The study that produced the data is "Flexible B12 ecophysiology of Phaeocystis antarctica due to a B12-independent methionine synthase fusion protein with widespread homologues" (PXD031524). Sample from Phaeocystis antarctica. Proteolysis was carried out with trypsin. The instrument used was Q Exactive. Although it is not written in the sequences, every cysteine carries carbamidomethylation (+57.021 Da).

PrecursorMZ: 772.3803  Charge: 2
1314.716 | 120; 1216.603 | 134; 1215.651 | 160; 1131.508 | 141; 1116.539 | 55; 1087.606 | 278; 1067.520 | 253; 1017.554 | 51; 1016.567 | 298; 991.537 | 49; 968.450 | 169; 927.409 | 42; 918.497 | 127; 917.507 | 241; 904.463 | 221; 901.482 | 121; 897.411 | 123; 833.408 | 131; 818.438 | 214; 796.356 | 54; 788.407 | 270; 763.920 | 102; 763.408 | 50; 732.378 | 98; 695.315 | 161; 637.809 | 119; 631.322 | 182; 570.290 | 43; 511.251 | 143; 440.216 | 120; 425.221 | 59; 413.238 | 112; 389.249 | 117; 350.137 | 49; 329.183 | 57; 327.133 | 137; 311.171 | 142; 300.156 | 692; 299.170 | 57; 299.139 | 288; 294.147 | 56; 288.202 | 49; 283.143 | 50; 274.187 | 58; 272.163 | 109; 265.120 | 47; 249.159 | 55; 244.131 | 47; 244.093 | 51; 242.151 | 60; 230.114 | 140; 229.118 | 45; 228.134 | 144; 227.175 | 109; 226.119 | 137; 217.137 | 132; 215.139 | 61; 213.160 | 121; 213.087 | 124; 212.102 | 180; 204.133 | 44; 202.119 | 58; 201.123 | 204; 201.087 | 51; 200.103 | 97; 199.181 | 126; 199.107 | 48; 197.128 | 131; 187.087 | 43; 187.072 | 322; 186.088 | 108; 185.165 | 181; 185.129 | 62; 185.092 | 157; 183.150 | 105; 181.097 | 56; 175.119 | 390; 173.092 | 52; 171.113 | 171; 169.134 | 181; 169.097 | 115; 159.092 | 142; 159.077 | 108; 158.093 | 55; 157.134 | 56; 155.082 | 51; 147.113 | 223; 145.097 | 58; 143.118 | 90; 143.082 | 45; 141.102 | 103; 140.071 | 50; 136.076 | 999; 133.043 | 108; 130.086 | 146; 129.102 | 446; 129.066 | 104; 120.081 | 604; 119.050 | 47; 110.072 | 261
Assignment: DALLYATTPEM(+15.99)FR (0.99)
Calculated monoisotopic mass: 1542.7388 Da
Precursor mass error: +4.7 ppm
Source protein: Histidinol-phosphatase (PANT1444_LOCUS5905, A0A7S0E9V4)
Location: 136-148
Species: Phaeocystis antarctica
Neutral mass: 1542.746 Da
Residues the ladder does not order: D1-A2, P9-F12
Marked peaks:
136.08 Imm-Y
300.16 b3
120.08 Imm-F
175.12 y1
187.07 b2
1067.52 y9-CH4SO
631.32 y5-CH4SO
968.45 y8
695.32 y5
1131.51 y9
833.41 y7-CH4SO
897.41 y7
413.24 b4
272.16 a3
159.08 a2
158.09 y1-NH3
796.36 y6